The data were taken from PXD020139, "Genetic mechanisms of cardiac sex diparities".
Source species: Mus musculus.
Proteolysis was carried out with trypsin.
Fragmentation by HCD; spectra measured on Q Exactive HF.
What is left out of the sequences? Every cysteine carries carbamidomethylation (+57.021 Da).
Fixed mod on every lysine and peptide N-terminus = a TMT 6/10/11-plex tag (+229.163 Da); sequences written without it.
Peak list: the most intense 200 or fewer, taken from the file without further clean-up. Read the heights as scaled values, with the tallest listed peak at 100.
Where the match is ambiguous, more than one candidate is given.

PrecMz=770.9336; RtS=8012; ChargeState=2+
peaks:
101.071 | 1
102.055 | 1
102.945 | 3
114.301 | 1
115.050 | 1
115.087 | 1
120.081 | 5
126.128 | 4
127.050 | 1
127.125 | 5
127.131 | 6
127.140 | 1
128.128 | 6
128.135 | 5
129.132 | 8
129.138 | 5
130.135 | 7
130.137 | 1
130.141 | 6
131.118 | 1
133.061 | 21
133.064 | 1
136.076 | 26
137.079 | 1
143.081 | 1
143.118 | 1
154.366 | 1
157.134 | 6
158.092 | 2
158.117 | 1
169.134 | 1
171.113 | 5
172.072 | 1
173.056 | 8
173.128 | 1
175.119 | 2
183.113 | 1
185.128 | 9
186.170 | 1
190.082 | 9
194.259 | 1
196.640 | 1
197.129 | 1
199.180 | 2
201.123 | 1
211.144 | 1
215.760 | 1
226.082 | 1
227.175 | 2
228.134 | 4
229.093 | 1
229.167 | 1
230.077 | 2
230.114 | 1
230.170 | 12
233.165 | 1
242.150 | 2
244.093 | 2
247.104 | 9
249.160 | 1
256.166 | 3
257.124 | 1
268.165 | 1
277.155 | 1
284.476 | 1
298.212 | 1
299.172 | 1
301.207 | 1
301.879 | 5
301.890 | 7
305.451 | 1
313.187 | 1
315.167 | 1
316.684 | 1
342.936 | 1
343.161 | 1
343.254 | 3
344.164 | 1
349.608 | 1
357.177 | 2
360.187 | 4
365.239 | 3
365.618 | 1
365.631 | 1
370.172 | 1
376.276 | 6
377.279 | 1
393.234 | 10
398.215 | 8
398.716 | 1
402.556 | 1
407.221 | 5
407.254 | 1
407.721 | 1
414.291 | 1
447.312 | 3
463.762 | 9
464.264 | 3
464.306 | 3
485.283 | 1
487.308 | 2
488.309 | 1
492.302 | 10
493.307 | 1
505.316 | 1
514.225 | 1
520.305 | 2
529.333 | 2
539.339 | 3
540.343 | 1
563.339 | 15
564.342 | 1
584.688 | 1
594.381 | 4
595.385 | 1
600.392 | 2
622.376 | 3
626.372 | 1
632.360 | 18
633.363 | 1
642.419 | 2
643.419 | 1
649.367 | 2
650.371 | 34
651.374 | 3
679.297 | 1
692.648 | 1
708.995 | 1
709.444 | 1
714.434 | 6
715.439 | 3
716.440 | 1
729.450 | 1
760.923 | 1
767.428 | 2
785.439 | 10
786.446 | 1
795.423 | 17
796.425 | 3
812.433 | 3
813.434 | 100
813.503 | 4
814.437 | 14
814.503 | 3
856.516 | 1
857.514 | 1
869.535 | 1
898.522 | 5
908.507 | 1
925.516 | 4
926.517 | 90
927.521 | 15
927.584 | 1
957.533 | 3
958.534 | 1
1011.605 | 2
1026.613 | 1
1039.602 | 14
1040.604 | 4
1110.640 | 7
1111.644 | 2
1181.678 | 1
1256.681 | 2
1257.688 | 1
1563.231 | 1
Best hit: YVASYLLAALGGN, 0.99
Mods: only the fixed ones
Monoisotopic mass: 1539.8500 Da
Matched intensity: 78%
Bond coverage: 12 of 12
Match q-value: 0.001
Measured neutral mass: 1539.853 Da
Stretches of unproven order: none
Peak labels:
m/z 115.050: y1-H2O
m/z 115.087: int. AA-CO
m/z 126.128: tag reporter
m/z 127.125: tag reporter
m/z 127.131: tag reporter
m/z 128.128: tag reporter
m/z 128.135: tag reporter
m/z 129.132: tag reporter
m/z 129.138: tag reporter
m/z 130.135: tag reporter
m/z 130.137: tag reporter
m/z 130.141: tag reporter
m/z 133.061: y1
m/z 136.076: Y immonium
m/z 137.079: Y immonium isotope
m/z 143.081: int. AA
m/z 143.118: int. VA-CO
m/z 157.134: int. LA-CO
m/z 171.113: int. VA
m/z 172.072: y2-H2O
m/z 173.056: y2-NH3
m/z 185.128: int. LA
m/z 190.082: y2
m/z 199.180: int. LL-CO
m/z 227.175: int. LL
m/z 228.134: int. LGG
m/z 229.093: y3-H2O
m/z 230.077: y3-NH3
m/z 230.170: tag ion
m/z 242.150: int. ALG
m/z 247.104: y3
m/z 249.160: int. YL-CO
m/z 256.166: int. LAA
m/z 277.155: int. YL
m/z 298.212: int. LLA
m/z 299.172: int. ALGG
m/z 313.187: int. AALG
m/z 343.161: y4-NH3
m/z 360.187: y4
m/z 365.239: a1
m/z 393.234: b1
m/z 464.306: a2
m/z 492.302: b2
m/z 493.307: b2 isotope
m/z 563.339: b3
m/z 564.342: b3 isotope
m/z 622.376: a4
m/z 632.360: b4-H2O
m/z 633.363: b4-H2O isotope
m/z 650.371: b4
m/z 651.374: b4 isotope
m/z 785.439: a5
m/z 786.446: a5 isotope
m/z 795.423: b5-H2O
m/z 796.425: b5-H2O isotope
m/z 813.434: b5
m/z 814.437: b5 isotope
m/z 898.522: a6
m/z 908.507: b6-H2O
m/z 926.517: b6
m/z 927.521: b6 isotope
m/z 1011.605: a7
m/z 1039.602: b7
m/z 1040.604: b7 isotope
m/z 1110.640: b8
m/z 1111.644: b8 isotope
m/z 1181.678: b9